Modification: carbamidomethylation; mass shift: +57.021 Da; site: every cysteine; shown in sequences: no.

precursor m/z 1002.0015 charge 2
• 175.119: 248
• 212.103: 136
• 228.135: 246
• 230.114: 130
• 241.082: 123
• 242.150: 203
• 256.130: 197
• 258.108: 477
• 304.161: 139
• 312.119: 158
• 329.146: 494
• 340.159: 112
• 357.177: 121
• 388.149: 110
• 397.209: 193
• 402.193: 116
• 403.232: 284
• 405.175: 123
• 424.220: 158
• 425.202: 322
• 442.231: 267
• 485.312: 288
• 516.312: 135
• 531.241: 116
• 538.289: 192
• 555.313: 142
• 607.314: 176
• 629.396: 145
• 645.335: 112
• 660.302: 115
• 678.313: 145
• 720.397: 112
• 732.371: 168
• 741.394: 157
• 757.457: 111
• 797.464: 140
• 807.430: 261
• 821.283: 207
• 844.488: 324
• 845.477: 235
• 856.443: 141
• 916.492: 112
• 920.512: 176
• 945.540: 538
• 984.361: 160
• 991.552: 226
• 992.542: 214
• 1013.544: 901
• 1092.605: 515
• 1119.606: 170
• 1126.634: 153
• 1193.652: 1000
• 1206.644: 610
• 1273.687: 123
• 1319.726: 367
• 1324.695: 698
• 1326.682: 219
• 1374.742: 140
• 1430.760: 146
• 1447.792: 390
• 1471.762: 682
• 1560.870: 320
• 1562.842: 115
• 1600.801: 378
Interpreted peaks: 175.119 is y1 | 304.161 is y2 | 403.232 is y3 | 516.312 is y4 | 629.396 is y5 | 757.457 is y6 | 844.488 is y7 | 945.540 is y8 | 1092.605 is y9 | 1193.652 is y10 | 1324.695 is y11 | 1471.762 is y12 | 1600.801 is y13 | 531.241 is b5 | 678.313 is b6 | 538.289 is y9-17^2 | 256.130 is b3-18 | 660.302 is b6-18 | 357.177 is internal VQE | 405.175 is internal QEF
Candidate peptides:
#1 SSVQEFMTFTSQLIVER at M+1 (good, 90%)
Modified residues: none

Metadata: The sample derives from Homo sapiens. Sample details: run type: fraction series; strain: Hep3B; material: cells; health: hepatocellular carcinoma; method: Q Exactive, data-dependent LC-MS/MS; fraction: fraction 17. Which fragmentation method? HCD.